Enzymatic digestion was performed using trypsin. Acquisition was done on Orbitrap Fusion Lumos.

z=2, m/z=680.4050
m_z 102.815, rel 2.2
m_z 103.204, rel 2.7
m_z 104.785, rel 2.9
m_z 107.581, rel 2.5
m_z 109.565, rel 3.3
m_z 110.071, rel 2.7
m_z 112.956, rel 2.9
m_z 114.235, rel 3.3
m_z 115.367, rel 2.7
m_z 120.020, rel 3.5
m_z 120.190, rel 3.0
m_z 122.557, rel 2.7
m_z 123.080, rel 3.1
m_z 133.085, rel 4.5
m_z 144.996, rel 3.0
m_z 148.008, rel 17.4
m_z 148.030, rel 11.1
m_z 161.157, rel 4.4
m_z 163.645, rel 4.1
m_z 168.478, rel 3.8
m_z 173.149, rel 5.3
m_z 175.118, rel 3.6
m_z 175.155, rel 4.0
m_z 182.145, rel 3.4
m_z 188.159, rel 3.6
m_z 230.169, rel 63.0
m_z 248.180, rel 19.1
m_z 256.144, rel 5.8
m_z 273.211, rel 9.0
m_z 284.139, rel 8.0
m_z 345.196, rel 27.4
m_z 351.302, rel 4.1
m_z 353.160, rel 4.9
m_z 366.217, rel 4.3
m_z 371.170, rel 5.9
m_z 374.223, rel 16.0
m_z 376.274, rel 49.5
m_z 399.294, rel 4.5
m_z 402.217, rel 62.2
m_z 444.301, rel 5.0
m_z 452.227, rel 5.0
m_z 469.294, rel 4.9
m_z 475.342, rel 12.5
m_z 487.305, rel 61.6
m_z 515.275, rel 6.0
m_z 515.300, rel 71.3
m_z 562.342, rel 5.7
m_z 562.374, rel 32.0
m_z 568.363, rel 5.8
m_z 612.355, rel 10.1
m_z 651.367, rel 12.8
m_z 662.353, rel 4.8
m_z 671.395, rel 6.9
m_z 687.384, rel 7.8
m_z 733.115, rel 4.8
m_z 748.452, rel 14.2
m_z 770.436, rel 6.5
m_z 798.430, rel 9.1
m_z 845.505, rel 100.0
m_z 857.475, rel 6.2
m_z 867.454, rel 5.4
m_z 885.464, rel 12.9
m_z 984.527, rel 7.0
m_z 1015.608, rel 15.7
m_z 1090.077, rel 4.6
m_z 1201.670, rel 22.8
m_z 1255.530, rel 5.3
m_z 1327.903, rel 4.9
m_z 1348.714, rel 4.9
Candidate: [TMT6plex]-DGLPWSVK[TMT6plex]
Conf.: 99%
Also possible: none
PTMs: a TMT 6/10/11-plex tag on the N-terminus and a TMT 6/10/11-plex tag on K8
Molecular formula: C58[13C]8H104N12[15N]2O16
Calculated mass: 1358.7964 Da
Error: -0.7 ppm
Explained intensity: 71%
Bond coverage: 7 of 7
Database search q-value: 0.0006
Precursor neutral mass: 1358.795 Da
Fragment assignments:
230.169 → tag ion
256.144 → int PW-CO
284.139 → int PW
345.196 → b(1)+
353.160 → int PWS-H2O
366.217 → y(4)-NH3++
371.170 → int PWS
374.223 → a(2)+
376.274 → y(1)+
402.217 → b(2)+
475.342 → y(2)+
487.305 → a(3)+
515.300 → b(3)+
562.374 → y(3)+
612.355 → b(4)+
671.395 → precursor-H2O++
748.452 → y(4)+
770.436 → a(5)+
798.430 → b(5)+
845.505 → y(5)+
867.454 → b(6)-H2O+
885.464 → b(6)+
984.527 → b(7)+
1015.608 → y(7)+